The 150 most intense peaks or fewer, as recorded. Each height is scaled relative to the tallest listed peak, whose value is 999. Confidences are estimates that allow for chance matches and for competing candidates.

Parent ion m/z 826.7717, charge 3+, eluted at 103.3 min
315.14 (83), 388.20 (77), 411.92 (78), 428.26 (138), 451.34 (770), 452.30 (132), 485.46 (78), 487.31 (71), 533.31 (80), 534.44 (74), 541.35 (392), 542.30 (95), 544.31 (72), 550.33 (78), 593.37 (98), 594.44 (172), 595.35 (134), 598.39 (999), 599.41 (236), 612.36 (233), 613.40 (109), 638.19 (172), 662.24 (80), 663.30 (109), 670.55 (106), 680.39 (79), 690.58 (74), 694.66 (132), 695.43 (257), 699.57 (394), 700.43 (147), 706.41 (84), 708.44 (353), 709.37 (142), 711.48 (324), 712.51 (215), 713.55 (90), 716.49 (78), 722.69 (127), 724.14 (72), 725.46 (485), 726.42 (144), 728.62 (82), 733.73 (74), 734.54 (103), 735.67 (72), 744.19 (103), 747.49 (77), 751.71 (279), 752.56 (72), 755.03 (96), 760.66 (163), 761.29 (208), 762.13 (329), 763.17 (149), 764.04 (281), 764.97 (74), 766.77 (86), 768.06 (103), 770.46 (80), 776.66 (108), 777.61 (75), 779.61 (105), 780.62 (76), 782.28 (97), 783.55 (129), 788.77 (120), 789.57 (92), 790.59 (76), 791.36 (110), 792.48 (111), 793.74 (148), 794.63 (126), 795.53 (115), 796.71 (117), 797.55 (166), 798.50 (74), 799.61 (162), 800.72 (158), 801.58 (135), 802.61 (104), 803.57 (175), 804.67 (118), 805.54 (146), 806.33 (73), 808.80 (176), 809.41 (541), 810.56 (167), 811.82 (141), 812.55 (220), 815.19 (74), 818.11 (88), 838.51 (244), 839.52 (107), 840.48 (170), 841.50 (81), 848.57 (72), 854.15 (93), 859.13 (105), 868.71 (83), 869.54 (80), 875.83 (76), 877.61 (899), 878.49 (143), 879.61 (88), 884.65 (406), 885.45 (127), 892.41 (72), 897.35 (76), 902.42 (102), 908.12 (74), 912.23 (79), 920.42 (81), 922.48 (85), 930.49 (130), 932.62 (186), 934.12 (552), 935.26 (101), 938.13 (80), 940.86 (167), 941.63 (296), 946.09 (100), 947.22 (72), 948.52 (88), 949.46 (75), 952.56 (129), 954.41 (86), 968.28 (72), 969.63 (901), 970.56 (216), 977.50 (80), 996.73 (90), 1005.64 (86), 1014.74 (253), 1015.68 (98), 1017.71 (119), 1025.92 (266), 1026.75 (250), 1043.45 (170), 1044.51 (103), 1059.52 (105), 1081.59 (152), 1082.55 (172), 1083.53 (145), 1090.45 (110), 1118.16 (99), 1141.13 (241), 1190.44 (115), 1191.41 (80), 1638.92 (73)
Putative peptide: NEALIALLNEGEELEELM[Oxidation]K[TMTpro], almost certain, 99%
Formula: C101[13C]7H181N23[15N]2O38S | Calculated monoisotopic mass: 2477.2896 Da | Share of listed intensity explained: 40% | Bonds covered: 13 of 18 | Protein match: Plastin-1 (PLS1, Q14651) | Protein positions: 247-265 | Measured neutral mass: 2477.293 Da | Stretches of unproven order: N1-E2, I5-A6, G11-L14
Identified fragments: 451.34 [y1], 598.39 [y2], 711.48 [y3], 840.48 [y4], 485.46 [y5++], 699.57 [y9++], 764.04 [y10++], 877.61 [y12++], 934.12 [y13++], 1118.16 [y17++], 315.14 [b3], 428.26 [b4], 612.36 [b6], 725.46 [b7], 838.51 [b8], 952.56 [b9], 1081.59 [b10], 1638.92 [b15], 884.65 [b16++], 1014.74 [b18++], 708.44 [b7-NH3], 541.35 [b5 or b10++], 969.63 [y5 or y14++], 1082.55 [y6 or y16++], 452.30 [y1 iso1], 599.41 [y2 iso1], 613.40 [b6 iso1], 709.37 [b7-NH3 iso1], 726.42 [b7 iso1], 839.52 [b8 iso1], 841.50 [y4 iso1]

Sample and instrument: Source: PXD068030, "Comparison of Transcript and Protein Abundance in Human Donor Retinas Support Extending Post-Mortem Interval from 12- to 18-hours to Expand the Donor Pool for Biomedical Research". organism=Homo sapiens. Experimental condition: material: retina (macular punch inferior to fovea); mixed in multiplex: post-mortem interval 12 h and 18 h, 7 donors; fraction: high pH fraction 20% acetonitrile. Proteins were subjected to digestion with trypsin. Fragmentation was carried out by CID, with Orbitrap Eclipse as the instrument. Fragment m/z values are accurate only to about 0.5.